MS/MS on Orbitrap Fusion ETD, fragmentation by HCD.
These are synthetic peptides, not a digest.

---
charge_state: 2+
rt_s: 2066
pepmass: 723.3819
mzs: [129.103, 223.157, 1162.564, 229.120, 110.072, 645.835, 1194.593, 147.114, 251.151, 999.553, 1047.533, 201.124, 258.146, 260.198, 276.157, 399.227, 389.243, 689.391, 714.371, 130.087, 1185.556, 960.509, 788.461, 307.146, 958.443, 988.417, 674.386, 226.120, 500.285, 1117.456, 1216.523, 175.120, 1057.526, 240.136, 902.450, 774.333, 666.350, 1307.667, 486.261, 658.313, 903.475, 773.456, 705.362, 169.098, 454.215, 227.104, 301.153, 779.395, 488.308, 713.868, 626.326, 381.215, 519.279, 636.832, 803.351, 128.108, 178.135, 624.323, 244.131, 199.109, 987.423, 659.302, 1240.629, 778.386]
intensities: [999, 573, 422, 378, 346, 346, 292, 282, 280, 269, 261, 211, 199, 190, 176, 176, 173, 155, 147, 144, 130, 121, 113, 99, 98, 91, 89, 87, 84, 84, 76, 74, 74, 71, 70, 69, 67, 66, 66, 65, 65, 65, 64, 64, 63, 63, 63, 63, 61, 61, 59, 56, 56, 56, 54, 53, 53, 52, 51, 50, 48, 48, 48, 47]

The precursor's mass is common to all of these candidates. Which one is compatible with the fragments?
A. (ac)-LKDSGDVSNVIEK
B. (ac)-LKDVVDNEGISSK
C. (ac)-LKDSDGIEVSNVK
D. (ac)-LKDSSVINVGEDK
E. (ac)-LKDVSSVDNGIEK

Result: A, (ac)-LKDSGDVSNVIEK. Matched b and y ions: 16 for A, 5 for B, 9 for C, 7 for D and 8 for E.

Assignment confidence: fairly high
Assigned peaks: 128.11 -> a1 | 129.10 -> y1-H2O | 130.09 -> y1-NH3 | 147.11 -> y1 | 258.15 -> y2-H2O | 276.16 -> y2 | 301.15 -> int(VSN) | 381.22 -> b3-H2O | 389.24 -> y3 | 399.23 -> b3 | 486.26 -> b4 | 488.31 -> y4 | 636.83 -> y12-H2O++ | 645.84 -> y12++ | 658.31 -> b6 | 689.39 -> y6 | 714.37 -> precursor-H2O++ | 788.46 -> y7 | 903.48 -> y8 | 958.44 -> b9 | 960.51 -> y9 | 1047.53 -> y10 | 1057.53 -> b10 | 1162.56 -> y11